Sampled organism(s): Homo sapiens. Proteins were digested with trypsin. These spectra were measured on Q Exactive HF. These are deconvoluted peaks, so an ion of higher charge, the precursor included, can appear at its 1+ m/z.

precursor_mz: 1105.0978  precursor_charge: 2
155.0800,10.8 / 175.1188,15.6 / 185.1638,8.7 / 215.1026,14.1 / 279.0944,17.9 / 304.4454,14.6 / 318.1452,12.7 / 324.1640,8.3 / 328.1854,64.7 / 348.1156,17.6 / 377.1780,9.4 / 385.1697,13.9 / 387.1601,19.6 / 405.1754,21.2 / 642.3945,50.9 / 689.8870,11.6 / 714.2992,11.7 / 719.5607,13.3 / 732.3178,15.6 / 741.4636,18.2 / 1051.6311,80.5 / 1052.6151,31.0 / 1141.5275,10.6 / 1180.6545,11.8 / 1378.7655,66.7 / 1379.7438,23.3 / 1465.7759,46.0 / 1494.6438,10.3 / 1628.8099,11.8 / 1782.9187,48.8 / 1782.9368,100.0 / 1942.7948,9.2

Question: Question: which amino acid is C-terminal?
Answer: It is arginine (R).

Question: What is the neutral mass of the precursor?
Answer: A neutral mass of 2208.181 Da follows from (m/z − 1.00728) × 2.

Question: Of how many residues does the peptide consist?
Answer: It contains 21 residues.

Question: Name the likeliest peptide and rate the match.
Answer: VDLVPGYSPTEPNVVPVSALR (confident)

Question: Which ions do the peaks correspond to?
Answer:
  155.0800 int(PG)
  175.1188 y1
  215.1026 b2
  318.1452 int(PGY)
  328.1854 b3
  405.1754 int(PGYS)
  642.3945 y6
  689.8870 y13^2
  741.4636 y7
  1051.6311 y10
  1180.6545 y11
  1378.7655 y13
  1465.7759 y14
  1782.9368 y17

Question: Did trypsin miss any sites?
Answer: Zero.

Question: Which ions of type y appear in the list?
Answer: y1, y6, y7, y10, y11, y13, y14 and y17.

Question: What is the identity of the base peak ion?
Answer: What appears at m/z 1782.9368 is y17, namely the last 17 residues (PGYSPTEPNVVPVSALR), charge 1+.